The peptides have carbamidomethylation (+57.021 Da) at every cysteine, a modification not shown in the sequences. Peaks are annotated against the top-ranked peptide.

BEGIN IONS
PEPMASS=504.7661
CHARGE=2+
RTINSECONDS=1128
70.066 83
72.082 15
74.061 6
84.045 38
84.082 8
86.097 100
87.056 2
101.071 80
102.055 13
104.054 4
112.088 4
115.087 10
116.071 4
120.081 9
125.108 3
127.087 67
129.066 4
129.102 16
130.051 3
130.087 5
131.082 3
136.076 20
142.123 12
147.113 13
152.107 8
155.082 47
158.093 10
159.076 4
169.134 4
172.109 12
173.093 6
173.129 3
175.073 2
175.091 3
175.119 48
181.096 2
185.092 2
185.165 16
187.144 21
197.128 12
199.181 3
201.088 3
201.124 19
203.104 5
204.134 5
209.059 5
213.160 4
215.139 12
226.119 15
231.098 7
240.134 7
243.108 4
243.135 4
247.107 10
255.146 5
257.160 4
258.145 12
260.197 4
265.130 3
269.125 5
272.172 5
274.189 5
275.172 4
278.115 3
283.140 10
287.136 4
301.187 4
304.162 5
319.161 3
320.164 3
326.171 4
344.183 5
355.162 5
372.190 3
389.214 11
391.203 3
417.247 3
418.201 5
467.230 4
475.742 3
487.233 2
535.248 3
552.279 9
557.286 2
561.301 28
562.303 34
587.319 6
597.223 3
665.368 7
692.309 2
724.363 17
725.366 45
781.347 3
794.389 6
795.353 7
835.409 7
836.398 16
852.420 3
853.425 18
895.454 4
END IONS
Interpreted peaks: {"147.113": "y1", "275.172": "y2", "389.214": "y3", "552.279": "y4", "665.368": "y5", "895.454": "y7", "215.139": "b2", "344.183": "b3", "129.102": "y1-H2O", "130.087": "y1-NH3", "257.160": "y2-H2O", "258.145": "y2-NH3", "372.190": "y3-NH3", "535.248": "y4-NH3", "197.128": "b2-H2O", "326.171": "b3-H2O", "187.144": "a2", "74.061": "immonium T", "84.045": "immonium E-H2O", "84.082": "immonium K-NH3", "86.097": "immonium L/I", "87.056": "immonium N", "101.071": "immonium Q", "102.055": "immonium E", "136.076": "immonium Y"}
Peptide candidates:
* LTELYNQK [fairly high, 90%]
Formula: C45H73N11O15
Theoretical neutral mass: 1007.5288 Da
Cleavages seen: 7 of 7
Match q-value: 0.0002
Protein: Enoyl reductase (ER) domain-containing protein (VAT1L, A0ABI7WPC5)
Protein's organism: Felis catus
Observed mass: 1007.518 Da
Residues the ladder does not order: none

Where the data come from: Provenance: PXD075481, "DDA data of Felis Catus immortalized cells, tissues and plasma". The sample was prepared from Felis catus. Sample details: material: brain tissue; health: healthy. Protease for the digest: trypsin. MS2 spectra: HCD, acquired on Q Exactive HF.